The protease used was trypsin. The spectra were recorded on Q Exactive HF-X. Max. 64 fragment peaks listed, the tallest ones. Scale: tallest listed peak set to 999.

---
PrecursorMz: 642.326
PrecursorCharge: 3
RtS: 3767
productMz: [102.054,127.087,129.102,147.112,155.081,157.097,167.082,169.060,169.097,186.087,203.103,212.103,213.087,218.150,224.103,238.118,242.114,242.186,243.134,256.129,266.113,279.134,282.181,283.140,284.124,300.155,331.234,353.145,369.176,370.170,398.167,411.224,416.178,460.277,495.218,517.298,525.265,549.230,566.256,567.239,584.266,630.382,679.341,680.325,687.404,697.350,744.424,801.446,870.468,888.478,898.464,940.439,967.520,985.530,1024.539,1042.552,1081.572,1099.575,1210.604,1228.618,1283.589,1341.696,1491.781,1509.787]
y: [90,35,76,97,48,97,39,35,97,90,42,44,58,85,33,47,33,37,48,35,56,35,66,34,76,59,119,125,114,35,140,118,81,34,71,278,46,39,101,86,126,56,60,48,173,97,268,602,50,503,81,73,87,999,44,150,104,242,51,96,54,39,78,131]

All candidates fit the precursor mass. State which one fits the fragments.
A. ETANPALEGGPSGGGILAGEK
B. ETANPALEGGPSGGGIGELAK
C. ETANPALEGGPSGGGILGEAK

B - ETANPALEGGPSGGGIGELAK.

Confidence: secure
Assignments: a1 at 102.054, internal-GP-CO at 127.087, y1-H2O at 129.102, y1 at 147.112, internal-GP at 155.081, internal-PA at 169.097, internal-AN at 186.087, a2 at 203.103, internal-NP at 212.103, b2-H2O at 213.087, y2 at 218.150, internal-GPS-H2O at 224.103, internal-GPS at 242.114, internal-LE at 243.134, internal-PAL at 282.181, internal-ANP at 283.140, b3-H2O at 284.124, internal-LEG at 300.155, y3 at 331.234, b4-H2O at 398.167, internal-PALE at 411.224, b4 at 416.178, y4 at 460.277, b5-H2O at 495.218, y5 at 517.298, internal-PALEGG at 525.265, b6-H2O at 566.256, b6-NH3 at 567.239, b6 at 584.266, y6 at 630.382, b7-H2O at 679.341, b7-NH3 at 680.325, y7 at 687.404, b7 at 697.350, y8 at 744.424, y9 at 801.446, y10-H2O at 870.468, y10 at 888.478, y20^2 at 898.464, b10 at 940.439, y11-H2O at 967.520, y11 at 985.530, y12-H2O at 1024.539, y12 at 1042.552, y13-H2O at 1081.572, y13 at 1099.575, y14-H2O at 1210.604, y14 at 1228.618, y15 at 1341.696, y17-H2O at 1491.781, y17 at 1509.787